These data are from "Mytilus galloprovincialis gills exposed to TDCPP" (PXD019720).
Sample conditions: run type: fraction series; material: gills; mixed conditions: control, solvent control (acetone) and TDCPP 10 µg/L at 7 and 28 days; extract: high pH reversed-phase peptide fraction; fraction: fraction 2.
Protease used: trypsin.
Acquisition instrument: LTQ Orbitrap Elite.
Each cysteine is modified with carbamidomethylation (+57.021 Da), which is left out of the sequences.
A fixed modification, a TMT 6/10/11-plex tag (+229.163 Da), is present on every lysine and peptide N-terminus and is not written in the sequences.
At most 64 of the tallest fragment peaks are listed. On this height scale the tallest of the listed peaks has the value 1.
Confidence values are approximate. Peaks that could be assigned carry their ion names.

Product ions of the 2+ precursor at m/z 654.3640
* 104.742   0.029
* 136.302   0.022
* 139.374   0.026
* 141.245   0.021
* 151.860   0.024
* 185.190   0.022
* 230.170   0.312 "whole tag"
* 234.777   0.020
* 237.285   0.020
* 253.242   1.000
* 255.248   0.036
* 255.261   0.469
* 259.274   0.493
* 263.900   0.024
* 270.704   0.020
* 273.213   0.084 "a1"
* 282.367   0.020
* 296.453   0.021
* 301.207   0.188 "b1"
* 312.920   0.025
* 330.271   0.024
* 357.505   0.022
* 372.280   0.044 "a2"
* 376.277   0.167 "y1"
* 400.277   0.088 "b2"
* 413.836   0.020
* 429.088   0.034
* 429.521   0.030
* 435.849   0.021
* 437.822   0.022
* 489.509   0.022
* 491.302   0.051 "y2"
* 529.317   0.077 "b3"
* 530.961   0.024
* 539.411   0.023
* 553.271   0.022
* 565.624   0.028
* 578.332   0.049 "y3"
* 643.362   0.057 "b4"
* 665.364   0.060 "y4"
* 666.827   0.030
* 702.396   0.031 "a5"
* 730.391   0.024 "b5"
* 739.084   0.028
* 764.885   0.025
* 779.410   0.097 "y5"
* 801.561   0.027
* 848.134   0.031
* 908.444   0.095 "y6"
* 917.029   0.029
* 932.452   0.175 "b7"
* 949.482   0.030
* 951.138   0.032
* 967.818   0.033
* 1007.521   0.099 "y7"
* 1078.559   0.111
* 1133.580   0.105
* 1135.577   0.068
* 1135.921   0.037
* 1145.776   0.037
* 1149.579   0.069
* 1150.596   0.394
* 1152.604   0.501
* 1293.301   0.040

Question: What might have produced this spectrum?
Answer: AVENSSDK (confidence 99%)

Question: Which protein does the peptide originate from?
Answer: Tryptophan 2,3-dioxygenase (MGAL_10B076364, A0A8B6BQB2), residues 209 to 216; number of other genes with the same peptide: 1.

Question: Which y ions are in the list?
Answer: y1, y2, y3, y4, y5, y6 and y7.

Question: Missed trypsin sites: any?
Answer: Missed sites: 0.

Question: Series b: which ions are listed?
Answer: b1, b2, b3, b4, b5 and b7.